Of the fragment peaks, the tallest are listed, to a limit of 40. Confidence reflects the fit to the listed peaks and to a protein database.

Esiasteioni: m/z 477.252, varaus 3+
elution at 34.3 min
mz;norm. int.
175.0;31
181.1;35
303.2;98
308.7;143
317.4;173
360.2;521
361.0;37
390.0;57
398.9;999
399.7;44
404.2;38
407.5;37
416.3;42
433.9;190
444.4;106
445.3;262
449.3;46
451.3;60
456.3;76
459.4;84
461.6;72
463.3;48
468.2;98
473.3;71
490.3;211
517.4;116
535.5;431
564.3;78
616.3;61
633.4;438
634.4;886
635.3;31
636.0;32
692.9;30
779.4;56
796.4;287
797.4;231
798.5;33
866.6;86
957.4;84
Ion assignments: 175.0: y1, 303.2: y2, 360.2: y3, 473.3: y4, 633.4: y5, 317.4: y5++, 796.4: y6, 398.9: y6++, 634.4: b3, 957.4: b5, 564.3: b7++, 456.3: y4-NH3, 517.4: b2-H2O, 361.0: y3 13C, 635.3: b3 13C
Best candidate: [TMTpro]-ETVYC[Carbamidomethyl]IGQR, probability 0.99
Modifications: a TMTpro tag on the N-terminus and carbamidomethylation on C5
Intensity explained: 61%
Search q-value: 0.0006
Protein match: SH2/SH3 adapter protein NCK1 (NCK1, P16333)
Organism: Homo sapiens
Observed mass: 1428.734 Da
Order taken from the database: E1-V3

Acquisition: This one is from Homo sapiens. The sample: strain: HEK293T; material: cell lysate, soluble fraction after heating; treatment: thermal gradient 42-62 °C (PISA); fraction: 2. The peptides come from proteins digested with trypsin. The measurements used Orbitrap Eclipse as the mass spectrometer and CID for fragmentation. Fragments were measured at unit resolution, so match them within 0.5 m/z.